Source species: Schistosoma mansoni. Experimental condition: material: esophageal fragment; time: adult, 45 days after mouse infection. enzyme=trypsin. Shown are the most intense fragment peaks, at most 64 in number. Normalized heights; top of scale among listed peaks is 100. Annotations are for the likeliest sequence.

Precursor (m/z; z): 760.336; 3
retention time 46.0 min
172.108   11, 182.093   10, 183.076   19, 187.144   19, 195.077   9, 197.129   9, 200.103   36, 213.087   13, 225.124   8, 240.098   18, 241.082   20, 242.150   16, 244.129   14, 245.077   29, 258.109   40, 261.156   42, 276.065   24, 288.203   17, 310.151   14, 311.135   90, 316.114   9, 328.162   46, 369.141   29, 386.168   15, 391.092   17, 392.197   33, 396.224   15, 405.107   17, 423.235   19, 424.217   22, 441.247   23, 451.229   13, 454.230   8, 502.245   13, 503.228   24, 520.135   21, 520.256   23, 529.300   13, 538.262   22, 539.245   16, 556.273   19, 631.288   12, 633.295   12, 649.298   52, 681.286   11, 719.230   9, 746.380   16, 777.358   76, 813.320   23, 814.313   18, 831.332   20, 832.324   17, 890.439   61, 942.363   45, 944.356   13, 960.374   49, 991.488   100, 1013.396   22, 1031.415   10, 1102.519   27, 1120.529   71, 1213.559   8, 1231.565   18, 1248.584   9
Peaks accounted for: y2 = 261.156, y3 = 392.197, y4 = 520.256, y5 = 649.298, y6 = 777.358, y7 = 890.439, y8 = 991.488, y9 = 1120.529, y10 = 1248.584, b2 = 200.103, b3 = 328.162, b4 = 441.247, b5 = 556.273, b7 = 831.332, b8 = 960.374, b9 = 1031.415, y2-NH3 = 244.129, y4-H2O = 502.245, y4-NH3 = 503.228, y5-H2O = 631.288, y9-H2O = 1102.519, y10-NH3 = 1231.565, b2-H2O = 182.093, b2-NH3 = 183.076, b3-H2O = 310.151, b3-NH3 = 311.135, b4-H2O = 423.235, b4-NH3 = 424.217, b5-H2O = 538.262, b5-NH3 = 539.245, b7-H2O = 813.320, b8-H2O = 942.363, b9-H2O = 1013.396, a2 = 172.108, int. QE-H2O = 240.098, int. QI = 242.150, int. DE = 245.077, int. QE = 258.109, int. DC(+57.02) = 276.065, int. DEA = 316.114, int. QEQ = 386.168, int. DC(+57.02)D = 391.092, int. C(+57.02)DE = 405.107, int. DC(+57.02)DE = 520.135
Suggested sequence: QAQIDC(+57.02)DEAQETLQEQMNK
Confidence: 99%
Chemical formula: C90H147N27O38S2 | Cleavages seen: 15 of 18 | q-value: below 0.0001